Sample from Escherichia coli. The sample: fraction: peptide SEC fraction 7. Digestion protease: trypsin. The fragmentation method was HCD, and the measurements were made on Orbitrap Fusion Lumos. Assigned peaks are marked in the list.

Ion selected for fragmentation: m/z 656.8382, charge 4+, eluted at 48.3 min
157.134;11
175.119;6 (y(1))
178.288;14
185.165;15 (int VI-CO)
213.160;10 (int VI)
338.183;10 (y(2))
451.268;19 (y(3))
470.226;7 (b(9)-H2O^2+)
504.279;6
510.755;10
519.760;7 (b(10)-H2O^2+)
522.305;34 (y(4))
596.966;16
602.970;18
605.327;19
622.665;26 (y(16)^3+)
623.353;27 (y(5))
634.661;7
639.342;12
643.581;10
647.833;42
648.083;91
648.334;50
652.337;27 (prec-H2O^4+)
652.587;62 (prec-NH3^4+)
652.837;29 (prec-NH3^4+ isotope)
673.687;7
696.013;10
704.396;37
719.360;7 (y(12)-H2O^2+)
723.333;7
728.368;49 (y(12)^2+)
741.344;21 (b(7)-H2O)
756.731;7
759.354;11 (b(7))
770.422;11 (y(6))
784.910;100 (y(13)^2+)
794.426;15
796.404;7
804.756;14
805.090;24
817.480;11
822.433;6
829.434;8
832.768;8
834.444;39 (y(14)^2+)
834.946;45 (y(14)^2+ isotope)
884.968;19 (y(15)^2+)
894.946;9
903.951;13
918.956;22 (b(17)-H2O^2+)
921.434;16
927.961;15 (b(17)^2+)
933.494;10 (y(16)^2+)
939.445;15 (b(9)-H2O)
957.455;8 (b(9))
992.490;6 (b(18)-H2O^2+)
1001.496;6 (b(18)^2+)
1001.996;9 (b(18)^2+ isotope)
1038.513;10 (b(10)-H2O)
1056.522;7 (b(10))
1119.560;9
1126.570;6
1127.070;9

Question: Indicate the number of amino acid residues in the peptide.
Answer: 23 residues long.

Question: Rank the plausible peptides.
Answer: {"EDLDKGTPTVISRPESEFTAIYR": "confident, 99%"}
Probably co-isolated: KQVSDGVAHIHASFNNTIVTITDR [z=4] - 504.279 = y(4), 605.327 = y(5), 704.396 = y(6), 817.480 = y(7)